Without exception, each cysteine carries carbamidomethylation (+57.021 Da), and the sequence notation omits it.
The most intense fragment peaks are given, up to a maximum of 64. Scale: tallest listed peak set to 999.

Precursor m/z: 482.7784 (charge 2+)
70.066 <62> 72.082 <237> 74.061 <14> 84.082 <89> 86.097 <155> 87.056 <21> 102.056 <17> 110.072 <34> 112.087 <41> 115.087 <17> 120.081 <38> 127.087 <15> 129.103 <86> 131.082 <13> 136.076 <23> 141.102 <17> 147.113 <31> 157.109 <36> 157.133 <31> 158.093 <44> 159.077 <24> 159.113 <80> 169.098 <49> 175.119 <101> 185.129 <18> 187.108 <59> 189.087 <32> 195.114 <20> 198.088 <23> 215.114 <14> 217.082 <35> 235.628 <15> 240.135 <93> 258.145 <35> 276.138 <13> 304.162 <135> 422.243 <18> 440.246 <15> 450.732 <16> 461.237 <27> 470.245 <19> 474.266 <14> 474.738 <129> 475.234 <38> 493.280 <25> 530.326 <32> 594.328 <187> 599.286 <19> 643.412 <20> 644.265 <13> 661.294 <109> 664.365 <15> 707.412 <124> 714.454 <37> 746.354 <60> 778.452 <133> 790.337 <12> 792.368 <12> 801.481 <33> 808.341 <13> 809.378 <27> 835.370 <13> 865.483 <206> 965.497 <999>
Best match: VSAITAM(+15.99)KK
Estimated probability: 0.99
Other possibilities: none close
PTMs: oxidation on M7
Theoretical neutral mass: 963.5423 Da
Explained intensity: 42%
Bond coverage: 7 of 8
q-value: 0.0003
Measured neutral mass: 963.542 Da
Assignments: 72.082 [Imm-V] | 74.061 [Imm-T] | 84.082 [Imm-K-NH3] | 86.097 [Imm-L/I] | 129.103 [y1-H2O] | 147.113 [y1] | 159.113 [a2] | 169.098 [b2-H2O] | 187.108 [b2] | 240.135 [b3-H2O] | 258.145 [b3] | 422.243 [y3] | 474.266 [prec-NH3²⁺] | 493.280 [y4] | 530.326 [y5-CH4SO] | 594.328 [y5] | 643.412 [y6-CH4SO] | 707.412 [y6] | 714.454 [y7-CH4SO] | 778.452 [y7] | 801.481 [y8-CH4SO] | 865.483 [y8]

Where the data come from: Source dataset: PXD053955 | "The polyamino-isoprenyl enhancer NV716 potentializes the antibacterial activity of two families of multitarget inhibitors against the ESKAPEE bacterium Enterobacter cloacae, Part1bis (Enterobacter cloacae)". Sample species: Enterobacter cloacae. For digestion, trypsin was used. Acquired on Q Exactive Plus. The peak lists were processed by MaxQuant, which moves fragments of known charge to their 1+ m/z.